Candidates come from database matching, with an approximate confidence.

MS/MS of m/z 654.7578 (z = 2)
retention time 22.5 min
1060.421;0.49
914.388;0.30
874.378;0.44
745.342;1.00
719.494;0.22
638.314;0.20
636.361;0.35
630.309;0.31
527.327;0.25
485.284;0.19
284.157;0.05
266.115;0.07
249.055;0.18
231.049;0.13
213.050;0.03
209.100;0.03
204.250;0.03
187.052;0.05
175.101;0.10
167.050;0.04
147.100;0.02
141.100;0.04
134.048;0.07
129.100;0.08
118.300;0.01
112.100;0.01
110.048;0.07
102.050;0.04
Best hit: KRETDDEGEDD (prob. 90%)
Modifications: none
Chemical formula: C49H77N15O27
Calculated monoisotopic mass: 1307.5113 Da
Error: -7.9 ppm
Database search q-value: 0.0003
Protein: Acidic leucine-rich nuclear phosphoprotein 32 family member B (ANP32B, Q92688)
Location: 241-251
Protein's organism: Homo sapiens
Precursor neutral mass: 1307.501 Da
Peak labels:
m/z 745.342: b6
m/z 874.378: b7
m/z 630.309: b5
m/z 914.388: b8-17

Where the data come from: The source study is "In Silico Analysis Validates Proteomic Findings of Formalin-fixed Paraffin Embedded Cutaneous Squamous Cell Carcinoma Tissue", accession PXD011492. This one is from Homo sapiens. Sample details: material: skin tissue, formalin-fixed paraffin-embedded, laser-capture microdissected; clinical group: cutaneous squamous cell carcinoma tumor. Protein cleavage by trypsin. The peptides were measured on LTQ Orbitrap.